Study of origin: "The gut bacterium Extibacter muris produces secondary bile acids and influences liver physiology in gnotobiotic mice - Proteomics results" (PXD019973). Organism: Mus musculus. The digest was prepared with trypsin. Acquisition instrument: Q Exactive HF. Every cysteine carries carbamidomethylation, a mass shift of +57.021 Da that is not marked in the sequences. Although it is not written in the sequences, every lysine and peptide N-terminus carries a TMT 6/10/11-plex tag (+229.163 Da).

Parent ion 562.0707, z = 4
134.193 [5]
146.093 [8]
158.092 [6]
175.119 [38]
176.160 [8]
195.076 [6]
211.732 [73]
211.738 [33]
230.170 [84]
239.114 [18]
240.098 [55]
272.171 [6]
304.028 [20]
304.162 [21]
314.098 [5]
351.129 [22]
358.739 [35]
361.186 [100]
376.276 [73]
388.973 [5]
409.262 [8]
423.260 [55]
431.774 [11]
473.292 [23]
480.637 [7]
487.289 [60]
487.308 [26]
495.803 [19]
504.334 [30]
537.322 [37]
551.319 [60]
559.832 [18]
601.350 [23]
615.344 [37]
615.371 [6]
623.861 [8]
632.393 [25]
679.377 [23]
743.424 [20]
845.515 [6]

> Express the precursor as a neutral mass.
The m/z less the proton mass (1.00728), all multiplied by 4, is 2244.254 Da.

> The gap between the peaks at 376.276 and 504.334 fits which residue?
With a residue mass of 128.059, glutamine (Q) matches the gap of 128.058.

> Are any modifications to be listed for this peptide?
Nope.

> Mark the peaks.
376.28 -> y1, 504.33 -> y2, 632.39 -> y3, 358.74 -> b2^2+, 845.52 -> b3, 423.26 -> b3^2+, 487.29 -> b4^2+, 551.32 -> b5^2+, 615.34 -> b6^2+, 679.38 -> b7^2+, 487.31 -> y2-17, 615.37 -> y3-17, 743.42 -> y4-17, 230.17 -> whole tag

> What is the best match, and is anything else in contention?
EKEQQQQQQQQK (prob. 0.99)

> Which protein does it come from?
ATP-binding cassette sub-family F member 1 (Abcf1, Q6P542), residues 61 to 72.

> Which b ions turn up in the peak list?
b2, b3, b4, b5, b6 and b7.

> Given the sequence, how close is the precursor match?
Taking 562.0680 as the calculated m/z, the error equals +4.7 ppm.

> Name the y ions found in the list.
y1, y2 and y3.